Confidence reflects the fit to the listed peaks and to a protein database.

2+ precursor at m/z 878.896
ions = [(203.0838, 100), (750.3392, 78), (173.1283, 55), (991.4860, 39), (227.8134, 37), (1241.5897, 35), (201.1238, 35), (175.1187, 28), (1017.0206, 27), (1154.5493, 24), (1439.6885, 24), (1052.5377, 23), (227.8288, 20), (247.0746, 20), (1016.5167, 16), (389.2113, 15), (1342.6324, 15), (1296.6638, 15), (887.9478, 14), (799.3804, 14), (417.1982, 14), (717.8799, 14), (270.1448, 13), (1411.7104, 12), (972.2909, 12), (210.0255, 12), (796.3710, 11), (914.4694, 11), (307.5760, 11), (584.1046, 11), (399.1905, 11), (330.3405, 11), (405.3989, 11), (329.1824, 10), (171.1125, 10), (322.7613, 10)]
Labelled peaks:
y1 +R: 175.12
y6: 750.34
y8 +IQ: 991.49
y9 +Y: 1154.55
y10 +S: 1241.59
y11 +T: 1342.63
y12 +P: 1439.69
b2 +MD: 247.07
internal APT: 270.14
Candidate: MDAPTSYIQPESFDR
Reliability: near certain
Mods: none; Formula: C76H113N19O27S; Share of listed intensity explained: 34%; Bonds covered: 8 of 14

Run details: Digestion enzyme: trypsin. The spectra were recorded on Orbitrap Exploris 240.